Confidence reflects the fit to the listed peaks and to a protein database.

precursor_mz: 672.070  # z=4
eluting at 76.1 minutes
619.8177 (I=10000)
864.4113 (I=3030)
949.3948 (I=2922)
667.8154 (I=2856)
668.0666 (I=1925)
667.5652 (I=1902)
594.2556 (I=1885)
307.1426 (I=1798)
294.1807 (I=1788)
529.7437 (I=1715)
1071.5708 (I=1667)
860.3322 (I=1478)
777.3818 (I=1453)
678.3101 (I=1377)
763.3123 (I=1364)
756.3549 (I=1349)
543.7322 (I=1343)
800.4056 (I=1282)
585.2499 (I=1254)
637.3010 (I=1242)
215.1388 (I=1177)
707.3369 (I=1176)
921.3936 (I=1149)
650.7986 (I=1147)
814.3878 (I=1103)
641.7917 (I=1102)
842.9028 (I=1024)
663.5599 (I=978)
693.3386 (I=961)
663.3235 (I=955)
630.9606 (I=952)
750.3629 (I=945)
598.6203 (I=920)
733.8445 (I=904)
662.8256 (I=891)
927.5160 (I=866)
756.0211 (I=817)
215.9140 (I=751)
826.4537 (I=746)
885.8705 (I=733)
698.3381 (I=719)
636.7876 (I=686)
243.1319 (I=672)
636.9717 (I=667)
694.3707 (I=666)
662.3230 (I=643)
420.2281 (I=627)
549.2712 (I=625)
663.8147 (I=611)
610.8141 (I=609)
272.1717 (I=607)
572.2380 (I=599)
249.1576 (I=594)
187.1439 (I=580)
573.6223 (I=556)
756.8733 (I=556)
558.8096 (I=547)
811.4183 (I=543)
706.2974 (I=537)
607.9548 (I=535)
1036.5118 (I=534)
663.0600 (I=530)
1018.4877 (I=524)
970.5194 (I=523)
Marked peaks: 187.1439: int. TI-CO, 215.1388: int. TI, 243.1319: int. EL, 307.1426: y(2), 420.2281: y(3), 529.7437: y(9)^2, 543.7322: b(8)^2, 549.2712: y(4), 585.2499: b(9)-H2O^2, 594.2556: b(9)^2, 607.9548: b(15)^3, 636.9717: b(16)^3, 637.3010: b(16)^3+i, 641.7917: b(10)-H2O^2, 650.7986: b(10)^2, 667.5652: parent-H2O^4, 667.8154: parent-NH3^4, 668.0666: parent-NH3^4+i, 678.3101: y(5), 693.3386: y(12)^2, 698.3381: b(11)-H2O^2, 706.2974: b(5), 707.3369: b(11)^2, 756.0211: b(19)^3, 756.3549: b(19)^3+i, 756.8733: b(12)^2, 763.3123: b(6), 777.3818: y(6), 800.4056: y(14)^2, 814.3878: b(13)^2, 842.9028: b(14)^2, 864.4113: y(7), 949.3948: b(7)
Peptide call: (ac)-RC(cam)EAFGWHTIIVDGHSVEELC(cam)K [favoured, 65%]
Observed mass: 2684.251 Da

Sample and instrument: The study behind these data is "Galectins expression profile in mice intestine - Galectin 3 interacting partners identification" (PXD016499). This one is from Mus musculus. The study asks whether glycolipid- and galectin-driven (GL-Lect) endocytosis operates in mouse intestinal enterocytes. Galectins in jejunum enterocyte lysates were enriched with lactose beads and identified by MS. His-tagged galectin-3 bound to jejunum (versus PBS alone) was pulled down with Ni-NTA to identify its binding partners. Conditions of this sample: strain: C57BL/6; material: jejunum enterocytes. Cleaved with trypsin. MS2 fragmentation method: HCD.